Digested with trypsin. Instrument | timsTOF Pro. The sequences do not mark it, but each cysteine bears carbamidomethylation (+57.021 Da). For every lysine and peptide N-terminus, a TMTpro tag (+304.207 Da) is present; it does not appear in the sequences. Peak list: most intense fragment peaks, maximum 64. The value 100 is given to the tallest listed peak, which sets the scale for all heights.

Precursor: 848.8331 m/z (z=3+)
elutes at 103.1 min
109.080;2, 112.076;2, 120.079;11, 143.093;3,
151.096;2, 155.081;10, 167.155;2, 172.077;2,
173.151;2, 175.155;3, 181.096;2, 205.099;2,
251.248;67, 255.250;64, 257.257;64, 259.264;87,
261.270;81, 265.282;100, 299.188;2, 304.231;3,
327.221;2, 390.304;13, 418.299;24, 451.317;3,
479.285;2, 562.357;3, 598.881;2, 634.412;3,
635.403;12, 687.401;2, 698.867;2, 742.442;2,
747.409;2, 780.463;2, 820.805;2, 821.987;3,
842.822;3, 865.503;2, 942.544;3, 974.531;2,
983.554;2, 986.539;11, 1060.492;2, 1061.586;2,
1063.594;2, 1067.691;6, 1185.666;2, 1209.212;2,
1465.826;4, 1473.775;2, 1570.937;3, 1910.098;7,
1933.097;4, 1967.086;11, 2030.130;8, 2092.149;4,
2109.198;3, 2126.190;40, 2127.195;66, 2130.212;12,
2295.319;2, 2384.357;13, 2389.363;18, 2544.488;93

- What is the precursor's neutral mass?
  Multiplying (m/z − 1.00728) by 3 gives a neutral mass of 2543.477 Da.

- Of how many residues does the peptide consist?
  16 residues long.

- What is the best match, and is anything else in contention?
  LPPGFSASSTVEKPSK, very high, 99%

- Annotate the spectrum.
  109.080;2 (?), 112.076;2 (?), 120.079;11 (immonium F), 143.093;3 (?),
151.096;2 (?), 155.081;10 (?), 167.155;2 (?), 172.077;2 (?),
173.151;2 (?), 175.155;3 (?), 181.096;2 (?), 205.099;2 (?),
251.248;67 (?), 255.250;64 (?), 257.257;64 (?), 259.264;87 (?),
261.270;81 (?), 265.282;100 (?), 299.188;2 (?), 304.231;3 (?),
327.221;2 (?), 390.304;13 (a_1), 418.299;24 (b_1), 451.317;3 (y_1),
479.285;2 (?), 562.357;3 (?), 598.881;2 (y_5^2+), 634.412;3 (?),
635.403;12 (y_3), 687.401;2 (?), 698.867;2 (?), 742.442;2 (y_8^2+),
747.409;2 (?), 780.463;2 (?), 820.805;2 (?), 821.987;3 (?),
842.822;3 (precursor-18^3+), 865.503;2 (?), 942.544;3 (?), 974.531;2 (?),
983.554;2 (?), 986.539;11 (?), 1060.492;2 (?), 1061.586;2 (b_8),
1063.594;2 (?), 1067.691;6 (y_4), 1185.666;2 (?), 1209.212;2 (?),
1465.826;4 (?), 1473.775;2 (?), 1570.937;3 (y_9), 1910.098;7 (b_13),
1933.097;4 (y_13), 1967.086;11 (?), 2030.130;8 (y_14), 2092.149;4 (?),
2109.198;3 (y_15-18), 2126.190;40 (?), 2127.195;66 (y_15), 2130.212;12 (?),
2295.319;2 (?), 2384.357;13 (?), 2389.363;18 (?), 2544.488;93 (precursor)

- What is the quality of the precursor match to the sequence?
  Taking 848.8333 as the calculated m/z, the error equals -0.2 ppm.

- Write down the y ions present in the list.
  y1, y3, y4, y5, y8, y9, y13, y14 and y15.